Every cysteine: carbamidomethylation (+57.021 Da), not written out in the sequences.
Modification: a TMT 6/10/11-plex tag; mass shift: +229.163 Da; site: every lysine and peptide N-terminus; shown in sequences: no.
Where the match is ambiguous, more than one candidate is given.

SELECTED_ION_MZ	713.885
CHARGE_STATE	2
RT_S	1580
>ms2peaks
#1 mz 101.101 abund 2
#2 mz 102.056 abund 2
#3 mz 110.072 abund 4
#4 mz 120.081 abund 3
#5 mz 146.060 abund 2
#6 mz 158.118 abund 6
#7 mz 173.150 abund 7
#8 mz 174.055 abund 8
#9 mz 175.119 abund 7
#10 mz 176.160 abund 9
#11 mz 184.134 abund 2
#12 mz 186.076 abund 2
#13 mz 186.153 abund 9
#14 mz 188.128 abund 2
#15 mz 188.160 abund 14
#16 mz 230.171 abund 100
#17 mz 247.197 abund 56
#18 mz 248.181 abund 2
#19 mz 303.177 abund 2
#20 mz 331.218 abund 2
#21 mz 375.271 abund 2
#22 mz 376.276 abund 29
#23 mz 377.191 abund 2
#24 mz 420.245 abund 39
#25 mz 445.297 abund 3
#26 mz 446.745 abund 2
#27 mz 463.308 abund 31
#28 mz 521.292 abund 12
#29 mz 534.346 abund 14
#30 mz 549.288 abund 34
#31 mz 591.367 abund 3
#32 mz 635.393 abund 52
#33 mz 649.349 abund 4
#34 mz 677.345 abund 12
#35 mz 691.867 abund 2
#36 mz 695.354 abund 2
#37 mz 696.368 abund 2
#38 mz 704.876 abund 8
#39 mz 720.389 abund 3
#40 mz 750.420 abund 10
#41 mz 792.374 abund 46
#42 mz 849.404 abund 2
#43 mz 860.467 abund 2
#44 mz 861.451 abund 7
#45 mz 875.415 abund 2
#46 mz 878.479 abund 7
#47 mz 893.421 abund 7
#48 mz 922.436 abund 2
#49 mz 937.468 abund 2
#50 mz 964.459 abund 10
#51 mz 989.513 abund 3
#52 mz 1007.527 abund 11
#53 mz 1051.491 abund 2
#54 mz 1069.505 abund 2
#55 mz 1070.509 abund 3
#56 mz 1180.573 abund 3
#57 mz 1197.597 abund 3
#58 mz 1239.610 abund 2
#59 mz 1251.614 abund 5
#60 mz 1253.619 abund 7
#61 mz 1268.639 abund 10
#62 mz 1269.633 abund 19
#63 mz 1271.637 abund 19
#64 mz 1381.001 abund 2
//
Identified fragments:
376.276 y1
463.308 y2
534.346 y3
635.393 y4
750.420 y5
878.479 y6
1007.527 y7
420.245 b1
549.288 b2
677.345 b3
792.374 b4
893.421 b5
964.459 b6
1051.491 b7
445.297 y2-H2O
860.467 y6-H2O
861.451 y6-NH3
989.513 y7-H2O
875.415 b5-H2O
521.292 a2
649.349 a3
704.876 parent-H2O 2+
102.056 imm. E
230.171 whole tag
Assignment: W[+3.9949]EQDTASK (90%)
Modifications: oxidation to kynurenine on W1; Chemical formula: C56[13C]8H101N13[15N]2O21; Monoisotopic mass: 1425.7506 Da; Share of listed intensity explained: 66%; Cleavages seen: 7 of 7; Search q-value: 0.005; Protein's organism: Mus musculus

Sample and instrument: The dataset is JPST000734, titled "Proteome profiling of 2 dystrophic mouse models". The analysed material came from Mus musculus. Sample details: strain: C57BL/6 background; material: tibialis anterior muscle; health: mixed: healthy and Duchenne muscular dystrophy models; time: 80 weeks of age; multiplexed genotypes: wild type, mdx, mdx52 (3 mice each); fraction: IEF fraction 37. Digestion of the proteins employed trypsin. Instrument: Q Exactive (fragmentation by HCD).